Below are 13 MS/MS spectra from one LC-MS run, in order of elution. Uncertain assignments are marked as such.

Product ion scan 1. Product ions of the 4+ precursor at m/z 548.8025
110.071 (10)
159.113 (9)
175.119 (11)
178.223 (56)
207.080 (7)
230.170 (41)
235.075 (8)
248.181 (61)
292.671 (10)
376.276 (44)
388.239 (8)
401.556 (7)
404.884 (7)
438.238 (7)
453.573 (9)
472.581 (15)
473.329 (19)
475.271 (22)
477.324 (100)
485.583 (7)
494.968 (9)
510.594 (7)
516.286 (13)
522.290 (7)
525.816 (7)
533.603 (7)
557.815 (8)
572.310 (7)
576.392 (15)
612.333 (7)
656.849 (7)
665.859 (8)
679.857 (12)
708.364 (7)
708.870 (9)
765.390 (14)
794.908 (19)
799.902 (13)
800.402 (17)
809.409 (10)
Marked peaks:
376.276 → y1+
477.324 → y2+
576.392 → y3+
765.390 → b11++
799.902 → b12-H2O++
800.402 → b12-NH3++
230.170 → tag ion
Ranking: {"[+229.1629]-VEQMLRDELADSVTK[+229.1629]": "very low, 35%"}

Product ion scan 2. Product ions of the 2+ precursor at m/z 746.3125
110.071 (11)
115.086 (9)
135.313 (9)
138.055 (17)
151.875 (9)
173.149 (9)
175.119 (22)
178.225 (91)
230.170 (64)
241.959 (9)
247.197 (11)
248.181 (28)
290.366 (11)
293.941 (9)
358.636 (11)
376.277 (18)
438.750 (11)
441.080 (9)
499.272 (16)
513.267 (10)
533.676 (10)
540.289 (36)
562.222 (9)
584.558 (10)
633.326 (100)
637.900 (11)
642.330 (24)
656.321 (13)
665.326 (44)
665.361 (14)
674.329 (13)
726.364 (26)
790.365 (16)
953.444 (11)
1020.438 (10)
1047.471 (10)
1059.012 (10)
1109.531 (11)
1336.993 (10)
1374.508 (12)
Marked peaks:
175.119 → y1+
790.365 → b5+
230.170 → tag ion
Ranking: {"[+229.1629]-ESSQEGS[+79.9663]TSDR": "very low, 15%", "[+229.1629]-ESSQEGSTS[+79.9663]DR": "very low, 10%", "[+229.1629]-ESSQEGST[+79.9663]SDR": "very low, 5%", "[+229.1629]-ESS[+79.9663]QEGSTSDR": "very low, 5%"}
The doubt is over which residue is modified.

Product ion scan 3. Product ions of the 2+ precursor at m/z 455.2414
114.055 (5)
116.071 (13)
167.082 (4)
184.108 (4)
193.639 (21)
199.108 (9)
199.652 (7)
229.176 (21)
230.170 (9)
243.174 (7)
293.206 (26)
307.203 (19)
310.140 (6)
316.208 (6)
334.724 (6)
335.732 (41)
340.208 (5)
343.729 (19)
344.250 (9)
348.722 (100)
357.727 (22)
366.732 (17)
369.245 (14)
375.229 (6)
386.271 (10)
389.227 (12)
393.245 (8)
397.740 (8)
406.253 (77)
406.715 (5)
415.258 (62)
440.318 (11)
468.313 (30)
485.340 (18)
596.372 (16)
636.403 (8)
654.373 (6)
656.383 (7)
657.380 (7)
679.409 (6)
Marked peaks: -
Ranking: none found

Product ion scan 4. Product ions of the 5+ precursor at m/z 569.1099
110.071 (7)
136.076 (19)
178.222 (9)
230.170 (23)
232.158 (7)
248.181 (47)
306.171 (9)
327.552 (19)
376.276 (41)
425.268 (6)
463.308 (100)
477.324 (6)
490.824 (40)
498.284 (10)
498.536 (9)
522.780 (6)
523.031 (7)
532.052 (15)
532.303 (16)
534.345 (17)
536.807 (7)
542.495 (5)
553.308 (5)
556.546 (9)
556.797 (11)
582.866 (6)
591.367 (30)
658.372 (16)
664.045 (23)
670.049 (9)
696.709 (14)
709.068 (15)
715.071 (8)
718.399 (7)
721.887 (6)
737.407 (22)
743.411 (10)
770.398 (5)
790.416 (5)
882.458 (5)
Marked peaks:
376.276 → y1+
463.308 → y2+
232.158 → y2++
534.345 → y3+
790.416 → b9-H2O++
136.076 → imm. Y
230.170 → tag ion
Ranking: {"[+229.1629]-K[+229.1629]GY[+79.9663]FIVFM[+15.9949]GSS[+79.9663]VK[+229.1629]ASK[+229.1629]": "very low, 10%", "[+229.1629]-K[+229.1629]GY[+79.9663]FIVFM[+15.9949]GS[+79.9663]SVK[+229.1629]ASK[+229.1629]": "very low, 10%", "[+229.1629]-K[+229.1629]GYFIVFM[+15.9949]GS[+79.9663]S[+79.9663]VK[+229.1629]ASK[+229.1629]": "very low, 5%"}
The doubt is over which residue is modified.

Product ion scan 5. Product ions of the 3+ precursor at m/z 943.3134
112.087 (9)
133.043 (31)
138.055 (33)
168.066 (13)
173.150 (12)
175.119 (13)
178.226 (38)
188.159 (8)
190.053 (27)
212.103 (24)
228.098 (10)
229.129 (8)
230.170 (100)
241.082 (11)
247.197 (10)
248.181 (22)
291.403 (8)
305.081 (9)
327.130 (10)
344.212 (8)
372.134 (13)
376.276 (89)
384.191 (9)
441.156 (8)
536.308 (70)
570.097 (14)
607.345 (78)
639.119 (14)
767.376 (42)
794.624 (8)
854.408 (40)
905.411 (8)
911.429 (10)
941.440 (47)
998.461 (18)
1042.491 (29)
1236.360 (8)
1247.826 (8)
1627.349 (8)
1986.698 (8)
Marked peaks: -
Ranking: no confident match

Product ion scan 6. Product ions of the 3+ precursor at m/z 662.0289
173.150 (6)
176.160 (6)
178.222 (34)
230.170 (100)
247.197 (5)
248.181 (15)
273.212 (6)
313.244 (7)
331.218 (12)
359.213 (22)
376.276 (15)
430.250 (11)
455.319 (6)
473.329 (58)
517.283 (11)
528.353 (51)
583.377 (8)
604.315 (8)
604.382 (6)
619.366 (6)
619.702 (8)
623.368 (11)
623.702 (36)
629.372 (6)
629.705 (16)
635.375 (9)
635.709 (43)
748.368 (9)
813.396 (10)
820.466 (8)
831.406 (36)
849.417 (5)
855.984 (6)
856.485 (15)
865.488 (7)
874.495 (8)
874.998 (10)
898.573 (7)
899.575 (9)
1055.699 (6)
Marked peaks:
376.276 → y1+
473.329 → y2+
1055.699 → y5+
528.353 → y5++
359.213 → b1+
430.250 → b2+
517.283 → b3+
604.315 → b4+
748.368 → b6+
455.319 → y2-H2O+
831.406 → b7-H3PO4+
331.218 → a1+
629.372 → p-H3PO4+++
583.377 → int(PQK[+229.1629])
230.170 → tag ion
Ranking: {"[+229.1629]-EASSGST[+79.9663]PQK[+229.1629]PK[+229.1629]": "high, 95%", "[+229.1629]-EASSGS[+79.9663]TPQK[+229.1629]PK[+229.1629]": "very low, 5%"}
The doubt is over which residue is modified.

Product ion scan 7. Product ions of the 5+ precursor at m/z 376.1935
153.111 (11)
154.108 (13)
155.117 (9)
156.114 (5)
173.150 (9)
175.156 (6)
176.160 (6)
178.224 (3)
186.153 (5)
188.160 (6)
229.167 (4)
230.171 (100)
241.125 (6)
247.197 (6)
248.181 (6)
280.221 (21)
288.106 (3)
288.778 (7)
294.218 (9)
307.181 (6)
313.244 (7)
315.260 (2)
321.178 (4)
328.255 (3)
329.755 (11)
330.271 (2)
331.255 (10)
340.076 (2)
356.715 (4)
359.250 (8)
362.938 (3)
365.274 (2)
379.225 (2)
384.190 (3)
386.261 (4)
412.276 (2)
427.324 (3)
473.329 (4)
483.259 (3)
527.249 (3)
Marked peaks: -
Ranking: unassigned

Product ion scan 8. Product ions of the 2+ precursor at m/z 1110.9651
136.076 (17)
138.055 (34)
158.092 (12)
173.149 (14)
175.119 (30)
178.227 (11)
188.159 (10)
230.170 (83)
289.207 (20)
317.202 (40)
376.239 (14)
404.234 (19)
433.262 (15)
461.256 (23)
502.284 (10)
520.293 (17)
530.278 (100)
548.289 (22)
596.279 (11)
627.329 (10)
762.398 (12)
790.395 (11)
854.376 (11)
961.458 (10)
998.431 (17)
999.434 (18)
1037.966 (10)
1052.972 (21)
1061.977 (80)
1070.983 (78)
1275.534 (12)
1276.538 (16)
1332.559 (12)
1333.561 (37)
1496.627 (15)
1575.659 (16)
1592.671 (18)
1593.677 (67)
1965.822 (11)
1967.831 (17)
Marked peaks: -
Ranking: no confident match

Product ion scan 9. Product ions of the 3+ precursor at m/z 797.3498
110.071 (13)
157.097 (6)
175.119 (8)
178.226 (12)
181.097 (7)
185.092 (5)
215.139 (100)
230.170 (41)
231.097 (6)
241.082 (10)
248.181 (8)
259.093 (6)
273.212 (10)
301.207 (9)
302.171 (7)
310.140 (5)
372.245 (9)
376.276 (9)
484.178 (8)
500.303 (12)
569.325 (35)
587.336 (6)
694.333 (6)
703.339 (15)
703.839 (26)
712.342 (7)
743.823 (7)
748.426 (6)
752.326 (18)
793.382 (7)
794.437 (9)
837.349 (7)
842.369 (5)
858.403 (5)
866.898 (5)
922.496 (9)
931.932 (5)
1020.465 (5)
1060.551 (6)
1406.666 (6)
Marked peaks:
215.139 → y2+
302.171 → y3+
301.207 → b1+
372.245 → b2+
500.303 → b3+
1020.465 → b7+
752.326 → b12++
569.325 → b4-H3PO4+
794.437 → b6-H3PO4+
922.496 → b7-H3PO4+
703.339 → b12-H3PO4++
842.369 → b14-H2O++
273.212 → a1+
157.097 → int(SP-CO)
185.092 → int(SP)
231.097 → int(TE)
241.082 → int(EE-H2O)
259.093 → int(EE)
110.071 → imm. H
230.170 → tag ion
Ranking: {"[+229.1629]-AAQS[+79.9663]PQQHSSGDPTEEESPV": "very high, 98%"}

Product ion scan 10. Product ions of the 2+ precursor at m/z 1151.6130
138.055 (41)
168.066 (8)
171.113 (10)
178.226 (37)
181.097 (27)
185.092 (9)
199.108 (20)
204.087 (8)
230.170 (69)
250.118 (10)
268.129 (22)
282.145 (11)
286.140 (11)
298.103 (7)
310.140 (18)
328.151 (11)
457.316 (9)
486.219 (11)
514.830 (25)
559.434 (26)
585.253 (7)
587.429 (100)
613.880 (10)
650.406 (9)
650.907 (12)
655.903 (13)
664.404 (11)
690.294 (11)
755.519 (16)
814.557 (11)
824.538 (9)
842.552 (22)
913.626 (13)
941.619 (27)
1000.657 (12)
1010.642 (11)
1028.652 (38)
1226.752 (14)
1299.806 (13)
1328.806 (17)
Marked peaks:
690.294 → y7+
587.429 → b1+
755.519 → b3+
842.552 → b4+
941.619 → b5+
1028.652 → b6+
1226.752 → b8+
664.404 → b9++
824.538 → b4-H2O+
1010.642 → b6-H2O+
559.434 → a1+
814.557 → a4+
913.626 → a5+
1000.657 → a6+
268.129 → int(SPT-H2O)
286.140 → int(SPT)
310.140 → int(PTE-H2O)
328.151 → int(PTE)
585.253 → int(PTEGEA)
230.170 → tag ion
Ranking: {"[+229.1629]-K[+229.1629]PASVSPTTPTSPTEGEAS": "high, 90%"}

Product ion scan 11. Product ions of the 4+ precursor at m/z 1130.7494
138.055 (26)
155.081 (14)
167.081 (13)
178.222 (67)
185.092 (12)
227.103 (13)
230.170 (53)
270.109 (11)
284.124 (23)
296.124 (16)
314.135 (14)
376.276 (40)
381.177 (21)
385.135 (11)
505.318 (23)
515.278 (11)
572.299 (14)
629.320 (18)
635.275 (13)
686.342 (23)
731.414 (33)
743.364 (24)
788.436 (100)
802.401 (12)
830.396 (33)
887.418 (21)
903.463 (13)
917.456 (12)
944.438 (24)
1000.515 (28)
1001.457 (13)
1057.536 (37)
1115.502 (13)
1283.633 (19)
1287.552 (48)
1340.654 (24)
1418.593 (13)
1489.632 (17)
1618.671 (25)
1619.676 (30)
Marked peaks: -
Ranking: no reliable match

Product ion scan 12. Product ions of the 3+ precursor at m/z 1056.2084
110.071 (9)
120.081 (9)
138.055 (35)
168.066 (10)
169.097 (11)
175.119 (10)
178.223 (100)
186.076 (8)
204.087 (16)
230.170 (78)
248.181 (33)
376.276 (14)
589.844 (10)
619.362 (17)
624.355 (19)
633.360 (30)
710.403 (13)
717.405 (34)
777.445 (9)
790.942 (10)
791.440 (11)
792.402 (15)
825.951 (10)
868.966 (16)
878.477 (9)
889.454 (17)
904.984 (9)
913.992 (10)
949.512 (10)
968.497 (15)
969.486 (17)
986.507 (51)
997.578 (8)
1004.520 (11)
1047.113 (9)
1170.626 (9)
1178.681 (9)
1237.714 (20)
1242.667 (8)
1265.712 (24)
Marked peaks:
175.119 → y1+
968.497 → y14++
717.405 → b5+
120.081 → imm. F
230.170 → tag ion
Ranking: {"[+229.1629]-TFPAAQC[+57.0215]PEESK[+229.1629]PPARIRC[+57.0215]S[+79.9663]LGR": "very low, 25%", "[+229.1629]-TFPAAQC[+57.0215]PEES[+79.9663]K[+229.1629]PPARIRC[+57.0215]SLGR": "very low, 20%", "[+229.1629]-T[+79.9663]FPAAQC[+57.0215]PEESK[+229.1629]PPARIRC[+57.0215]SLGR": "very low, 10%"}
The doubt is over which residue is modified.

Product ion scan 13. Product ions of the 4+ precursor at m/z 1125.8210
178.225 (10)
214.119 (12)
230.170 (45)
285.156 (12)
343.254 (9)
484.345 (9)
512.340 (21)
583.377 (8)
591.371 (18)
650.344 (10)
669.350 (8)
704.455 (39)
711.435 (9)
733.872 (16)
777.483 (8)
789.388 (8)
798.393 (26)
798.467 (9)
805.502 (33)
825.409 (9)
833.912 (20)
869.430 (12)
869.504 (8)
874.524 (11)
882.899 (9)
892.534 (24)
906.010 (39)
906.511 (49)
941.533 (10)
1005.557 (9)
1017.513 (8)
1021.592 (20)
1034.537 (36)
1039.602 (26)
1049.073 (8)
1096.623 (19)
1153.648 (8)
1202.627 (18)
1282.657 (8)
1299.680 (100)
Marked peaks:
669.350 → b12++
733.872 → b13++
798.393 → b14++
833.912 → b15++
1202.627 → y16-H2O++
789.388 → b14-H2O++
825.409 → b15-NH3++
230.170 → tag ion
Ranking: {"[+42.0106]-PTSRVAPLLDNMEEAVESPEDK[+229.1629]EFEYFSDAVFIPK[+229.1629]": "very low, 30%"}

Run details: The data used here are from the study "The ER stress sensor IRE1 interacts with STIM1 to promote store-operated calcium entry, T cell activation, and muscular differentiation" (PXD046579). The sample was prepared from Mus musculus. Experimental condition: strain: mouse embryonic fibroblasts; material: cells; medium: 25 mM glucose medium; extract: Fe-NTA phosphopeptide enrichment; mixed genotypes: IRE1 knockout and IRE1 knockout with IRE1-HA re-expression. Proteolysis was carried out with trypsin. Instrument: Orbitrap Fusion Lumos; fragmentation: HCD.